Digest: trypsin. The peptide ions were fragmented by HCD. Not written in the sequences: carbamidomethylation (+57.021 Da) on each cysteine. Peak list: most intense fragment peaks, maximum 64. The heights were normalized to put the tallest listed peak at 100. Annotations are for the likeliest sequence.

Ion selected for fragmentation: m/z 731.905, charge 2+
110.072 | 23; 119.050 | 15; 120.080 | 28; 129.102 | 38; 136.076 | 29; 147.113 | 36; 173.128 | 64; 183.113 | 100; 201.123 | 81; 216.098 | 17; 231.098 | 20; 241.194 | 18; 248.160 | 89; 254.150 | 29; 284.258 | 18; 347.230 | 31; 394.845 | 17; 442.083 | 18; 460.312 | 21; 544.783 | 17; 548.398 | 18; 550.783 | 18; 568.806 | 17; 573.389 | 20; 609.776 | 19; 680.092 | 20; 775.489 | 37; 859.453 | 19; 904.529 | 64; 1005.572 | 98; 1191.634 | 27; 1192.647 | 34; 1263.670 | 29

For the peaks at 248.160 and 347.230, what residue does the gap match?
Measured gap 99.070 versus residue mass 99.068: a match to valine (V).

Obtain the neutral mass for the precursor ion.
1461.795 Da [(m/z − 1.00728) × 2].

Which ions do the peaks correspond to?
147.113,y1 +K
248.160,y2 +T
347.230,y3 +V
460.312,y4 +L
573.389,y5 +L
775.489,y7 +TT
904.529,y8 +E
1005.572,y9 +T
1191.634,y11 +GE
201.123,b2 +LS
129.102,y1-18
183.113,b2-18
254.150,b3-18
173.128,a2
216.098,int SAG
231.098,int ET
1192.647,y11 iso1

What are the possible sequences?
LSAGETETTLLVTK
Estimated confidence: 99%

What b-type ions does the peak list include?
b2.